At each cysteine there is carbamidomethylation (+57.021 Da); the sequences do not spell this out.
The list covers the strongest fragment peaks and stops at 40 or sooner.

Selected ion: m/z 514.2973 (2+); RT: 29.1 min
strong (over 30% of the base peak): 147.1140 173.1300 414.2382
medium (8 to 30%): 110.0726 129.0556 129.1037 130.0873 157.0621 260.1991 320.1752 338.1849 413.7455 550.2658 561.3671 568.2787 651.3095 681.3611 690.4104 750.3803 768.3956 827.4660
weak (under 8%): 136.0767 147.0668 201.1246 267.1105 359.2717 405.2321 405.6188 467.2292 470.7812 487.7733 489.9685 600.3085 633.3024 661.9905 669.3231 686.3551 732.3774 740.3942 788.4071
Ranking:
* SLHQ[+0.9840]TTVIK [confident, 99%]
Mods: deamidation on Q4
Chemical formula: C45H78N12O15
Monoisotopic mass: 1026.5710 Da
Intensity explained: 84%
Cleavages seen: 8 of 8
Source protein: H2.0-like homeobox protein (HLX, Q14774)
Location: 400-408
Neutral mass: 1026.580 Da
Annotation: 147.1140 y1; 260.1991 y2; 359.2717 y3; 561.3671 y5; 690.4104 y6; 827.4660 y7; 414.2382 y7 2+; 470.7812 y8 2+; 201.1246 b2; 338.1849 b3; 467.2292 b4; 568.2787 b5; 669.3231 b6; 768.3956 b7; 129.1037 y1-H2O; 130.0873 y1-NH3; 405.2321 y7-H2O 2+; 320.1752 b3-H2O; 550.2658 b5-H2O; 651.3095 b6-H2O; 750.3803 b7-H2O; 173.1300 a2; 267.1105 internal-HQ[+0.9840]; 110.0726 imm H

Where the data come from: In terms of species, the sample is from Homo sapiens. Digestion: trypsin. The spectra were recorded with HCD fragmentation.